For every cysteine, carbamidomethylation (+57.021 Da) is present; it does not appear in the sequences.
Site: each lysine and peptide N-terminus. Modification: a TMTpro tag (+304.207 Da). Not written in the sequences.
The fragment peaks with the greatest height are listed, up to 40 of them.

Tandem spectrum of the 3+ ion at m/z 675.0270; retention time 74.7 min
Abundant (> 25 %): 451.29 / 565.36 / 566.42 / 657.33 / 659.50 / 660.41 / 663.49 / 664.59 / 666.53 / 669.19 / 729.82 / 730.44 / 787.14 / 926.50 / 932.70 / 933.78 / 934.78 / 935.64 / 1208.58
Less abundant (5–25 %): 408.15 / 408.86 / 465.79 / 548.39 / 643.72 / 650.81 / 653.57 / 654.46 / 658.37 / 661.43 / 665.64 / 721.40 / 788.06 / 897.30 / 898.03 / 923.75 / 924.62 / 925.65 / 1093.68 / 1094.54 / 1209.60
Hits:
- GLNSQSSDDHLNK, 0.90
Modifications: only the fixed ones
Calculated mass: 2022.0627 Da
Mass error: -1.8 ppm
Explained intensity: 35%
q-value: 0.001
Residues whose order the peaks leave open: G1-D8, H10-L11
Ions assigned: {"451.29": "y1", "565.36": "y2", "465.79": "y5++", "1093.68": "b8", "1208.58": "b9", "729.82": "b11++", "787.14": "b12++", "548.39": "y2-NH3", "669.19": "prec-H2O+++", "566.42": "y2 isotope", "1094.54": "b8 isotope", "1209.60": "b9 isotope"}

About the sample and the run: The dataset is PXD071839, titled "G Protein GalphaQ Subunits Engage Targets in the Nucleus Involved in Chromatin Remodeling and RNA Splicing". Sample origin: Homo sapiens. Recorded for this sample: strain: HEK293A; material: cells; extract: streptavidin pulldown of biotinylated proteins; multiplexed conditions: Galphaq(Q209L)-TurboID, Galphaq(wild type)-TurboID, TurboID-CaaX control. enzyme=trypsin. Fragmentation was carried out by CID, with Orbitrap Fusion as the instrument. Expect fragment mass errors of up to 0.5 m/z.